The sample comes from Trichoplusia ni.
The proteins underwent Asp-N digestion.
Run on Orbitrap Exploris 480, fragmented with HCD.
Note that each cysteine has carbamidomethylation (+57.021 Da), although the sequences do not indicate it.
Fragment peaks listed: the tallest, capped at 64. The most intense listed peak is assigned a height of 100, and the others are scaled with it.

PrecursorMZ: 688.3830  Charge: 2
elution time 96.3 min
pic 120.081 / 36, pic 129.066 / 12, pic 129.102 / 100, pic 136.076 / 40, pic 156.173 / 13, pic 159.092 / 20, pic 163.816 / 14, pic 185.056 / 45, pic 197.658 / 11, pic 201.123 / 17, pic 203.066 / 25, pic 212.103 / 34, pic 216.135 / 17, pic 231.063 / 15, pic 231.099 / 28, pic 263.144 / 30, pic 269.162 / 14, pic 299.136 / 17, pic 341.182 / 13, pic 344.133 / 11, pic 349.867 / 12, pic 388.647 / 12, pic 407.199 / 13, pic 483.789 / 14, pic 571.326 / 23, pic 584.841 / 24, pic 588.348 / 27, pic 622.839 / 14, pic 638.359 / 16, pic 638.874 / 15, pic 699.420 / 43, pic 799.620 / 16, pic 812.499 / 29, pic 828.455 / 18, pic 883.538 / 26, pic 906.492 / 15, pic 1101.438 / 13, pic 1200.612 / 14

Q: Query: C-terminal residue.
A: L/I, that is, leucine or isoleucine.

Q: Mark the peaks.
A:
m/z 699.420: b6
m/z 263.144: y2
m/z 812.499: b7
m/z 883.538: b8
m/z 571.326: b5
m/z 622.839: b11++
m/z 483.789: b9-H2O++

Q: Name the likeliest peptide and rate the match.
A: {"DRSVLKIATEML": "99%"}

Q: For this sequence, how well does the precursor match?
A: The m/z calculates to 688.3843, so the error is -1.9 ppm.